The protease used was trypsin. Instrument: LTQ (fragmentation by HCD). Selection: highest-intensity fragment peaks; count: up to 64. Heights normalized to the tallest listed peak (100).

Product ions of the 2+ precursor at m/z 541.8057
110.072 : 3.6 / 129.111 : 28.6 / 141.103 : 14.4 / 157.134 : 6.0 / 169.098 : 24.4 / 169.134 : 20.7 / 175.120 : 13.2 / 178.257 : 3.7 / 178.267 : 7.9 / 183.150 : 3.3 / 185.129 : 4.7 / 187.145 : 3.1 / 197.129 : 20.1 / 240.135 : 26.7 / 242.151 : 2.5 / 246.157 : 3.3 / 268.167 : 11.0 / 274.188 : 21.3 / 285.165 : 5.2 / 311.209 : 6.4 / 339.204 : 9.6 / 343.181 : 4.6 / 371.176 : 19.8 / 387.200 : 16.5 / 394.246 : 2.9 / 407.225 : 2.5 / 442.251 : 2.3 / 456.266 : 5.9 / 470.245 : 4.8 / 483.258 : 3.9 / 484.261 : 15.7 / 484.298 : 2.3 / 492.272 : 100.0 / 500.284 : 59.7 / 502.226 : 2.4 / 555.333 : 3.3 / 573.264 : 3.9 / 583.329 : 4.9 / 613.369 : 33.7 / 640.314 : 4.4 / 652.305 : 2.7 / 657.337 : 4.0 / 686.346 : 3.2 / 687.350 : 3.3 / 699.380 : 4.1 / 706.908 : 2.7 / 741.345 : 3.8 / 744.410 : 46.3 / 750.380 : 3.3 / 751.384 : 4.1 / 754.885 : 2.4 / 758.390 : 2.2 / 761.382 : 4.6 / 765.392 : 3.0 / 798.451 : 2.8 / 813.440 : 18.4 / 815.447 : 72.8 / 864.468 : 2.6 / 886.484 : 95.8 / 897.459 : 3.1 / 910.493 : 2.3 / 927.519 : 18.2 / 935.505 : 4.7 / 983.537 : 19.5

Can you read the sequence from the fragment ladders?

The 2+ precursor ion, m/z 541.8057, has neutral mass 1081.597 Da.

We read the y series from the C-terminus, starting from water plus a proton (19.018):
y1 175.120: +156.102 = R
y2 274.188: +99.068 = V
y4 500.284: +226.096 = a gap consistent with E + P
y5 613.369: +113.085 = L/I
y6 744.410: +131.041 = M
y7 815.447: +71.037 = A
y8 886.484: +71.037 = A
y9 983.537: +97.053 = P
From the final y ion to the full peptide (MH+): 99.07 = V

The b ladder begins at 1.007 (a proton) and is read from the N-terminus:
b2 197.129: +196.122 = a gap consistent with P + V
b3 268.167: +71.038 = A
b4 339.204: +71.037 = A
b5 470.245: +131.041 = M
b6 583.329: +113.084 = L/I

Sequence with mass gaps: VPAAML[226.096 Da]VR. L is written for L/I.

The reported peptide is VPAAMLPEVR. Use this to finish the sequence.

- PE: calculated 226.095, observed 226.096
The peptide's calculated mass is 1081.595 Da.

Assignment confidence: confident, 99%
Annotated peaks:
175.120,y1
274.188,y2
500.284,y4
613.369,y5
744.410,y6
815.447,y7
886.484,y8
983.537,y9
492.272,y9++
197.129,b2
268.167,b3
339.204,b4
470.245,b5
583.329,b6
483.258,y4-NH3
169.134,a2
311.209,a4
442.251,a5
555.333,a6
141.103,PA-CO internal
169.098,PA internal
240.135,PAA internal
371.176,PAAM internal
484.261,PAAML internal
Likely also present: IAAEHVELALADPDR (3+), giving b2 185.129, y3 387.200, y4 502.226, y5 573.264, y6 686.346, b7 750.380